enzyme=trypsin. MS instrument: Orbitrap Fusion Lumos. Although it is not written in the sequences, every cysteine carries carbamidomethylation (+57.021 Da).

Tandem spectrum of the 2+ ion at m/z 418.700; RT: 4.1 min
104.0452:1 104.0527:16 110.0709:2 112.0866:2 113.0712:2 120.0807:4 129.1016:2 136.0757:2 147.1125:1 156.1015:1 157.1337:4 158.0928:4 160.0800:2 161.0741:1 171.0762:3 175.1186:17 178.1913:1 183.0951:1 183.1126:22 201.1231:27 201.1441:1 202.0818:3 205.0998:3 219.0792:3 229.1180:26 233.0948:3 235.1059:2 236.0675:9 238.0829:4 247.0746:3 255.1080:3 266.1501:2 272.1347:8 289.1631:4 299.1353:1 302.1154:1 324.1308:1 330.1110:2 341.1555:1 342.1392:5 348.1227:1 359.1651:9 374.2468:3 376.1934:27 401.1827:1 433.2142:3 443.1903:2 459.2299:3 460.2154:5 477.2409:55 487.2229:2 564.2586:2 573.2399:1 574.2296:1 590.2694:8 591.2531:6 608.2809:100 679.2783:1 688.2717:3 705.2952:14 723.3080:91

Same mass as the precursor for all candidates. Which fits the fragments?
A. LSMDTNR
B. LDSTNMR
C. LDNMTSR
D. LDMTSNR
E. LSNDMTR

It's D: LDMTSNR. In terms of matched b and y ions, the counts are 4 for A, 4 for B, 4 for C, 7 for D and 3 for E.

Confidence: 99%
Peak labels: 175.1186 y1; 289.1631 y2; 376.1934 y3; 477.2409 y4; 608.2809 y5; 723.3080 y6; 229.1180 b2; 158.0928 y1-NH3; 272.1347 y2-NH3; 359.1651 y3-NH3; 459.2299 y4-H2O; 460.2154 y4-NH3; 590.2694 y5-H2O; 591.2531 y5-NH3; 705.2952 y6-H2O; 443.1903 b4-H2O; 201.1231 a2; 202.0818 int(SN); 205.0998 int(MT-CO); 219.0792 int(DM-CO); 233.0948 int(MT); 247.0746 int(DM); 330.1110 int(DMT-H2O); 348.1227 int(DMT); 104.0527 immonium M; 112.0866 immonium R-NH3